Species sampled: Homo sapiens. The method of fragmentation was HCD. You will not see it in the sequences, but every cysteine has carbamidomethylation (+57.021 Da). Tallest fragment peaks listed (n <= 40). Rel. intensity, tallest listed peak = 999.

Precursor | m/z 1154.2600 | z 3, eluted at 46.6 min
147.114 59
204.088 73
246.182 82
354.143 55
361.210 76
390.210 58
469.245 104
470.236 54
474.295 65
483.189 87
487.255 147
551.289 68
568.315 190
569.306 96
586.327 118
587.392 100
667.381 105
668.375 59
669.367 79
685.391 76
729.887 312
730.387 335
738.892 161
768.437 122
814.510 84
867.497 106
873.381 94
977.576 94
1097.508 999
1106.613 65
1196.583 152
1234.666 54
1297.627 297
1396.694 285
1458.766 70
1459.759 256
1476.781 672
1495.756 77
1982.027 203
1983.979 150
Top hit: TKM[+15.9949]KEIAEAYLGKTVTNAVVTVPAYFNDSQR
ID confidence: 60%
Measured neutral mass: 3459.758 Da
Assigned peaks: 390.210 = y_3; 1097.508 = y_9; 1196.583 = y_10; 1297.627 = y_11; 1396.694 = y_12; 1495.756 = y_13; 1982.027 = y_18; 730.387 = b_6-NH3